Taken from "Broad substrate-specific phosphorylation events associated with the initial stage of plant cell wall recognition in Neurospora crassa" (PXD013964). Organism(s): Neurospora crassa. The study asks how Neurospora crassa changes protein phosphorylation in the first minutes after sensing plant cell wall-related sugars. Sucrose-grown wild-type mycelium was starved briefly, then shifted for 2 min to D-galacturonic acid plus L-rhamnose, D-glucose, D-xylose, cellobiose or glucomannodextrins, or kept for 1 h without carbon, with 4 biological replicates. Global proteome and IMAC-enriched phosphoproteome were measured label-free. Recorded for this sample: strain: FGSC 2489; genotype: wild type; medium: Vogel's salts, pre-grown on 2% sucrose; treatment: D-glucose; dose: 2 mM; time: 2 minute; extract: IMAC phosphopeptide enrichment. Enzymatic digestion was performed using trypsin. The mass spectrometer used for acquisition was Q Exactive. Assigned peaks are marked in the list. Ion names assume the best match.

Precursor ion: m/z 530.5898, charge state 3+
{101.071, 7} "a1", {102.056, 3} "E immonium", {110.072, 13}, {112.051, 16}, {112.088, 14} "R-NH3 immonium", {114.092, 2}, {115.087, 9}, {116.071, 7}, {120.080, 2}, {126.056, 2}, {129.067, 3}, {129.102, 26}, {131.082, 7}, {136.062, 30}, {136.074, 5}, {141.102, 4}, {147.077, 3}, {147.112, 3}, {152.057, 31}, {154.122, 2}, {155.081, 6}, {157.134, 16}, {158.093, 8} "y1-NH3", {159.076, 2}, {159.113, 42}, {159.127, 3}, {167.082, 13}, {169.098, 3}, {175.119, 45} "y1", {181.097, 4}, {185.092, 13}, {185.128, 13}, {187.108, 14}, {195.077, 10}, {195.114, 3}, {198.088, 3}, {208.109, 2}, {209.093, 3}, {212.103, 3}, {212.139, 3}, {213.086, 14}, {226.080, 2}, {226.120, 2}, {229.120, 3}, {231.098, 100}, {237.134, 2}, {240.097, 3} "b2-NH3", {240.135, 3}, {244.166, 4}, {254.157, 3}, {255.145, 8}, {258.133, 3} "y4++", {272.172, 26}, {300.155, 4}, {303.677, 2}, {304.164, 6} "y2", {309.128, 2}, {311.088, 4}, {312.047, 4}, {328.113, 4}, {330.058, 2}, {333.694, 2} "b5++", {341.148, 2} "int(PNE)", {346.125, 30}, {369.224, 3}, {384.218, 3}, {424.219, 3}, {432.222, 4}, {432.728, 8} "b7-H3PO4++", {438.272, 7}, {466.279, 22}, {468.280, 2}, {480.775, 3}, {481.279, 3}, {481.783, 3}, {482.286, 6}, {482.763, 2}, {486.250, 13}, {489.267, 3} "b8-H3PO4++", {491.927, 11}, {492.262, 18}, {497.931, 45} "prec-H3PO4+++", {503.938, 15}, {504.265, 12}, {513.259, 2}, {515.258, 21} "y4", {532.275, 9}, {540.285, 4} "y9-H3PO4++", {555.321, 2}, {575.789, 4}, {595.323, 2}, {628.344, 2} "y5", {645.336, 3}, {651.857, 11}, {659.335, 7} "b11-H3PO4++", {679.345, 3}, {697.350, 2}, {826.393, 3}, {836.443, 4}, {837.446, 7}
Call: QQRPRES[Phospho]LPNER - near certain
PTMs: phosphorylation on S7; Elemental formula: C61H105N24O24P; Calculated monoisotopic mass: 1588.7471 Da; Precursor error: +0.3 ppm; Intensity explained: 20%; Bond coverage: 5 of 11; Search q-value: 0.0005; Protein: Transcription factor (NCU10258, V5IPR6); Residues: 65-76; Organism: Neurospora crassa; Residues the ladder does not order: Q1-R5, E6-S7, P9-N10